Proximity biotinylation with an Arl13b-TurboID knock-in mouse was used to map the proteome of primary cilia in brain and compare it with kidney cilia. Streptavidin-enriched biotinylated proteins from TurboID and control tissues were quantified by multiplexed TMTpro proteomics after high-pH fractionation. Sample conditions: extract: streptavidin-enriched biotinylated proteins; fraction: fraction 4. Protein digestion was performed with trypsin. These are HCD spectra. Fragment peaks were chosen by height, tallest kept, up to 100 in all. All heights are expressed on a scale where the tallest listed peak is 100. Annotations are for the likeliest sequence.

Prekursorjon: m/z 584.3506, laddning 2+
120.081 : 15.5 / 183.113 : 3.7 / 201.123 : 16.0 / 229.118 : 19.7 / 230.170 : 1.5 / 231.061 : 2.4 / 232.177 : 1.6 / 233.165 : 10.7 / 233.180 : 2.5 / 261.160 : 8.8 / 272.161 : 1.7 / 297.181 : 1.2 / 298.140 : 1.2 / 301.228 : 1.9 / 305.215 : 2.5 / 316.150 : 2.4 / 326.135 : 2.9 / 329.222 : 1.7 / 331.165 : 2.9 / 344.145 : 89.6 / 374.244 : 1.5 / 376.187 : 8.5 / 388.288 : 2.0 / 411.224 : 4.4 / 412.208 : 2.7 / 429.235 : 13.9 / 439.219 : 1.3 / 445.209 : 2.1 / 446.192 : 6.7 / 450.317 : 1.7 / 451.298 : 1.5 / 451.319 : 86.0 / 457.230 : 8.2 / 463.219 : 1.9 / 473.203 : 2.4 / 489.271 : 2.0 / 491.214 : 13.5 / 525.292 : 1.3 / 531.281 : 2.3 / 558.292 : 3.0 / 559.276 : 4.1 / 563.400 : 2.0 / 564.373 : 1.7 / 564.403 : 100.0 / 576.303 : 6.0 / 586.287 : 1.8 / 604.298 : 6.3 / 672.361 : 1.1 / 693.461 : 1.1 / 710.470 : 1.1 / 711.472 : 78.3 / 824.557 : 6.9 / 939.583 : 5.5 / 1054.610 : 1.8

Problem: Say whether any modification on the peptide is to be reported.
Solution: Yes, it bears a TMTpro tag on K7.

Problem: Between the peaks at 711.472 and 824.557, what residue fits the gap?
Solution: Here the gap is 113.085, a match for leucine or isoleucine (L/I) with its residue mass of 113.084.

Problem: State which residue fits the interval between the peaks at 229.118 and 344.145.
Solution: Measured gap 115.027 versus residue mass 115.027: a match to aspartate (D).

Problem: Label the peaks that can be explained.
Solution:
  451.319 y1 +K(tmtpro)
  564.403 y2 +L
  711.472 y3 +F
  824.557 y4 +L
  939.583 y5 +D
  1054.610 y6 +D
  229.118 b2 +LD
  344.145 b3 +D
  457.230 b4 +L
  604.298 b5 +F
  693.461 y3-H2O
  326.135 b3-H2O
  439.219 b4-H2O
  586.287 b5-H2O
  201.123 a2
  316.150 a3
  429.235 a4
  576.303 a5
  231.061 internal-DD
  233.165 internal-LF-CO
  261.160 internal-LF
  374.244 internal-LFL
  376.187 internal-DLF
  489.271 internal-DLFL
  491.214 internal-DDLF
  120.081 F immonium
  305.215 whole tag

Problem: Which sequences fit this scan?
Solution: LDDLFLK(tmtpro) (very strong)

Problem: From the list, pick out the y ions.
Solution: y1, y2, y3, y4, y5 and y6.

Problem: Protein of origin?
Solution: Leucine-rich PPR motif-containing protein, mitochondrial (Lrpprc, Q6PB66), residues 1349 to 1355.

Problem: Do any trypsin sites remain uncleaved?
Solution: No site was missed.

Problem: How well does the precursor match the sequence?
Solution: The computed m/z is 584.3509; the error is therefore -0.4 ppm.